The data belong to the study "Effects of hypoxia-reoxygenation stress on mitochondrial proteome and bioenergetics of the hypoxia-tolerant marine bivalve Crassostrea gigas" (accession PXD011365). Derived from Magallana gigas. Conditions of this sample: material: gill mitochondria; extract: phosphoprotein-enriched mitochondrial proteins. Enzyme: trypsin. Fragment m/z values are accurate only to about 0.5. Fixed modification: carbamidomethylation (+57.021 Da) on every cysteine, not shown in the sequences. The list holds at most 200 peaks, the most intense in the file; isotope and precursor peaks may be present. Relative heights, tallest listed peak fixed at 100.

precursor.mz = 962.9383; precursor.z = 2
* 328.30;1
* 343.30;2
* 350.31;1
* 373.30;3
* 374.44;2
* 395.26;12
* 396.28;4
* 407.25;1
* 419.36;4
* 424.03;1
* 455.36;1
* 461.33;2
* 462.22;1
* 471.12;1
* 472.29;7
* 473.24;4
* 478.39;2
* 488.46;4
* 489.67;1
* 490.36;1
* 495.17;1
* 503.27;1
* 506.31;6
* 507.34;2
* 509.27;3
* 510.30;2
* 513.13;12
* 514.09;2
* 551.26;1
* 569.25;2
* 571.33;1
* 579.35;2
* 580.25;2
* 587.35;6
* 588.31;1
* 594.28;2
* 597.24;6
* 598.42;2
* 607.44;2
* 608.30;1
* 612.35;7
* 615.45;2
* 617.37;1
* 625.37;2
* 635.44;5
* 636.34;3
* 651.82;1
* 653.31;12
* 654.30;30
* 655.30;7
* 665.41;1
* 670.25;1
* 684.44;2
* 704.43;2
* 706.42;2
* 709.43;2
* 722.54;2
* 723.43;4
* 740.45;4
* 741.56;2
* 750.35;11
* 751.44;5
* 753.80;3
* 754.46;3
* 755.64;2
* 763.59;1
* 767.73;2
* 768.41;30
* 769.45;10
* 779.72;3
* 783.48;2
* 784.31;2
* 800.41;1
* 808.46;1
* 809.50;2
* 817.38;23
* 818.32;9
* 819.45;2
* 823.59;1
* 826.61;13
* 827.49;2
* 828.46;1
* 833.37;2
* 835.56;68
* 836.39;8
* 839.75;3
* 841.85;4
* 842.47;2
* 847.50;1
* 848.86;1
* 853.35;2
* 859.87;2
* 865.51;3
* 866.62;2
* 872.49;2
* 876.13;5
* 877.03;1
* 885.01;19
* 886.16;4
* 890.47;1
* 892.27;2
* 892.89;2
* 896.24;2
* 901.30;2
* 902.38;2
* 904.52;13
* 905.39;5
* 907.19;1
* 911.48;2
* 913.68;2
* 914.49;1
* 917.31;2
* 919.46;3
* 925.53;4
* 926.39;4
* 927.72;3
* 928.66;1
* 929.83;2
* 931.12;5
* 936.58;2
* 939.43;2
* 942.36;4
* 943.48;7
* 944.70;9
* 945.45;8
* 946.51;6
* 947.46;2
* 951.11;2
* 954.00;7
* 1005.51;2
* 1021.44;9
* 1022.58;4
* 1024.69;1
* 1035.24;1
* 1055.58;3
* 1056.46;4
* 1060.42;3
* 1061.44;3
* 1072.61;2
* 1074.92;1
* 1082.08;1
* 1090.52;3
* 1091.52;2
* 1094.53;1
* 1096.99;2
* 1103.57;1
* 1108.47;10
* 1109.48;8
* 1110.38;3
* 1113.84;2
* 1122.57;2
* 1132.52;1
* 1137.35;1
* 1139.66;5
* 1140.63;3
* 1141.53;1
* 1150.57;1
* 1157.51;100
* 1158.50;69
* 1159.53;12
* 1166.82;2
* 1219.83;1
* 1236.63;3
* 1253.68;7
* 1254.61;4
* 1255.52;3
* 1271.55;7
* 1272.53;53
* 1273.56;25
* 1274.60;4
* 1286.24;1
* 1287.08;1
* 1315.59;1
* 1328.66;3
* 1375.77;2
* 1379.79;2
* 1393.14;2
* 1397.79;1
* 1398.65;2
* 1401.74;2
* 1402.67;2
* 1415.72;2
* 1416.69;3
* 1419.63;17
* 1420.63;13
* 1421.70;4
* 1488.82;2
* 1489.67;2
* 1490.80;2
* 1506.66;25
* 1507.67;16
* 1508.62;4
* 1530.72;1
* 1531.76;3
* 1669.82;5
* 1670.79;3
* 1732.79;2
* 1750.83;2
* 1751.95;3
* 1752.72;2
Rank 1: GVVYSFDPVGSYGSDGYR
Reliability: secure, 99%
Mods: none
Formula: C87H121N21O29
Error: -1.0 ppm
Intensity explained: 64%
Backbone bonds with an ion: 12 of 17
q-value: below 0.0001
Precursor neutral mass: 1923.862 Da
Ions assigned:
395.26	y3
597.24	y5
654.30	y6
817.38	y7
904.52	y8
1060.42	y10
1157.51	y11
1272.53	y12
1419.63	y13
1506.66	y14
753.80	y14^2
1669.82	y15
835.56	y15^2
885.01	y16^2
419.36	b4
506.31	b5
653.31	b6
768.41	b7
865.51	b8
1021.44	b10
1108.47	b11
1271.55	b12
1328.66	b13
943.48	y9-H2O
826.61	y15-H2O^2
750.35	b7-H2O
1090.52	b11-H2O
1253.68	b12-H2O
625.37	a6
740.45	a7
396.28	y3 isotope
507.34	b5 isotope
598.42	y5 isotope
655.30	y6 isotope
751.44	b7-H2O isotope
769.45	b7 isotope
818.32	y7 isotope
905.39	y8 isotope
1022.58	b10 isotope
1091.52	b11-H2O isotope
1109.48	b11 isotope
1158.50	y11 isotope
1273.56	y12 isotope
1420.63	y13 isotope
1507.67	y14 isotope
1670.79	y15 isotope